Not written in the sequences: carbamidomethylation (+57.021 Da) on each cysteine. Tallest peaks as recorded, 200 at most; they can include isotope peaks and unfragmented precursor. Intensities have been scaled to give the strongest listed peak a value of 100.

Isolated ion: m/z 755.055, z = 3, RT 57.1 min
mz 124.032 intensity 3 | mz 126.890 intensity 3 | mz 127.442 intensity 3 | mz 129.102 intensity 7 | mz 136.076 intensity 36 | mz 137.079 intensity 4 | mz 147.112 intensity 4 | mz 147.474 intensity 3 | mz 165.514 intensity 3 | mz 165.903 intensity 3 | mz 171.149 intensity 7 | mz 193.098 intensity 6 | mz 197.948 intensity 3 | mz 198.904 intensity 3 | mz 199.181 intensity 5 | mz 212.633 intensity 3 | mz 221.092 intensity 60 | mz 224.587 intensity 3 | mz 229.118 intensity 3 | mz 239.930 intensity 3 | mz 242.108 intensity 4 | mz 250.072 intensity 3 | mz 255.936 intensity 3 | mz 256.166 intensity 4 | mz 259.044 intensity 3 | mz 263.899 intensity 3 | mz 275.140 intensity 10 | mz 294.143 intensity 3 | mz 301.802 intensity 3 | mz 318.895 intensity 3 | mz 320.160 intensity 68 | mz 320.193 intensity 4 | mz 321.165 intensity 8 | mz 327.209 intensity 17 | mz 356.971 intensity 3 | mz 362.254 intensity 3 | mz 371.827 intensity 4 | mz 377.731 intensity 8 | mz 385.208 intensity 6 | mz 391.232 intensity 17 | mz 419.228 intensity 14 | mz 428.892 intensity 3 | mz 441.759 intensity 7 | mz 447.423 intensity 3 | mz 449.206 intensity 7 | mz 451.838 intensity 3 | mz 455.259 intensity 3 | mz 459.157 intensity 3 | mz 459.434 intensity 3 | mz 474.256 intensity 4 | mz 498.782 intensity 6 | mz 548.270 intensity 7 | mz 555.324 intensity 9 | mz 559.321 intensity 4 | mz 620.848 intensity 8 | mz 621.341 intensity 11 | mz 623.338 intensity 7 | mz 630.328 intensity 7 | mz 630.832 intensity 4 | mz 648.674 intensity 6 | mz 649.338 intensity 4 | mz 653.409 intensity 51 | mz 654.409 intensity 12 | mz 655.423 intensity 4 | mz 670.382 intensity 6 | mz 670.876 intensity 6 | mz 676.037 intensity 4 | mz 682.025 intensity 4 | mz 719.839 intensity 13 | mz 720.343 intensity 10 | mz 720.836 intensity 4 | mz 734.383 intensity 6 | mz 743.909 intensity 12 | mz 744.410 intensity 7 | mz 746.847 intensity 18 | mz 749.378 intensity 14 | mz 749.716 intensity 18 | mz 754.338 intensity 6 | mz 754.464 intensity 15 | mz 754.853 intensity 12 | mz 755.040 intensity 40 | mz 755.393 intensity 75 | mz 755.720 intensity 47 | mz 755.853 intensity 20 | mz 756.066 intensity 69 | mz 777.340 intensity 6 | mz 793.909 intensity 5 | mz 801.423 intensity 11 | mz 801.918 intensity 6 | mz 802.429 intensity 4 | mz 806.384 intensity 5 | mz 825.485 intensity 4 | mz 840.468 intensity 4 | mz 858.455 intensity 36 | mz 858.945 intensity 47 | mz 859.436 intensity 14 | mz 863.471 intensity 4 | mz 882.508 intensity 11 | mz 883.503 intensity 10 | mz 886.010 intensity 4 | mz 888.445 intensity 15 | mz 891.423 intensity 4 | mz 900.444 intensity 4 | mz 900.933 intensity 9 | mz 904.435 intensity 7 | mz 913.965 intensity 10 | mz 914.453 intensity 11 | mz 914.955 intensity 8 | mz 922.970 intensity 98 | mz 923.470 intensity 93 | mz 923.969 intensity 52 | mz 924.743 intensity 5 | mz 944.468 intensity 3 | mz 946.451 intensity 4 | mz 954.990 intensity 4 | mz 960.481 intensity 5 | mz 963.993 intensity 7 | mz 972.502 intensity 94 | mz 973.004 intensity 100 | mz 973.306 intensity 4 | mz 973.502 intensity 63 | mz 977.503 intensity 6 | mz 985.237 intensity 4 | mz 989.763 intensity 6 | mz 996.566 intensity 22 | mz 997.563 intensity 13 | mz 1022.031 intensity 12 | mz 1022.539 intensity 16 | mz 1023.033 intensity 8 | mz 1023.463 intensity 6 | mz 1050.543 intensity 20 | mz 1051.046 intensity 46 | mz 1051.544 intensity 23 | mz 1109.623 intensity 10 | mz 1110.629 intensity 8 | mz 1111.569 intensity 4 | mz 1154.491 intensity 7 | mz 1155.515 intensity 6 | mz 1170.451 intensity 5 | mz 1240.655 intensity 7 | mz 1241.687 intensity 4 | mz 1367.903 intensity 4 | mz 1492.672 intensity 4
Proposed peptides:
* YGVVENDFVMLNGATPGPVKR (0.99)
Mods: none
Chemical formula: C101H159N27O30S
Share of listed intensity explained: 63%
Backbone bonds with an ion: 15 of 20
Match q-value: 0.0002
Identified fragments:
m/z 653.409: y6
m/z 327.209: y6^2
m/z 377.731: y7^2 +T
m/z 825.485: y8 +A
m/z 882.508: y9 +G
m/z 441.759: y9^2
m/z 996.566: y10 +N
m/z 498.782: y10^2
m/z 1109.623: y11 +L
m/z 555.324: y11^2
m/z 620.848: y12^2 +M
m/z 670.382: y13^2 +V
m/z 743.909: y14^2 +F
m/z 801.423: y15^2 +D
m/z 858.455: y16^2 +N
m/z 922.970: y17^2 +E
m/z 972.502: y18^2 +V
m/z 648.674: y18^3
m/z 1022.031: y19^2 +V
m/z 1050.543: y20^2 +G
m/z 221.092: b2 +YG
m/z 320.160: b3 +V
m/z 419.228: b4 +V
m/z 548.270: b5 +E
m/z 777.340: b7 +ND
m/z 1023.463: b9 +FV
m/z 913.965: y17-H2O^2
m/z 914.453: y17-NH3^2
m/z 963.993: y18-NH3^2
m/z 1492.672: b14-NH3
m/z 193.098: a2
m/z 391.232: a4
m/z 749.378: p-NH3^3
m/z 229.118: int. VE
m/z 256.166: int. GVV
m/z 385.208: int. GVVE
m/z 136.076: imm Y
m/z 137.079: imm Y+i
m/z 321.165: b3+i
m/z 654.409: y6+i
m/z 744.410: y14^2+i
m/z 749.716: p-NH3^3+i
m/z 801.918: y15^2+i
m/z 883.503: y9+i
m/z 914.955: y17-NH3^2+i
m/z 923.470: y17^2+i
m/z 923.969: y17^2+2i
m/z 973.004: y18^2+i
m/z 973.502: y18^2+2i
m/z 997.563: y10+i
m/z 1022.539: y19^2+i
m/z 1023.033: y19^2+2i
m/z 1051.046: y20^2+i
m/z 1051.544: y20^2+2i
m/z 1110.629: y11+i

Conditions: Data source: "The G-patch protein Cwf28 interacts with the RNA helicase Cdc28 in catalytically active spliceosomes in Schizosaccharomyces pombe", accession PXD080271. The sample was prepared from Schizosaccharomyces pombe. Recorded for this sample: strain: h- cwf28-TAP::KanMX4; genotype: Cwf28 C-terminally TAP-tagged; material: tandem affinity purification eluate from cells; treatment: bait: Cwf28-TAP; medium: YE + 5S, 32 °C; extract: tandem affinity purification, tryptic digest. Protein cleavage by trypsin. Tandem mass spectra were obtained on LTQ Orbitrap Elite by means of HCD fragmentation.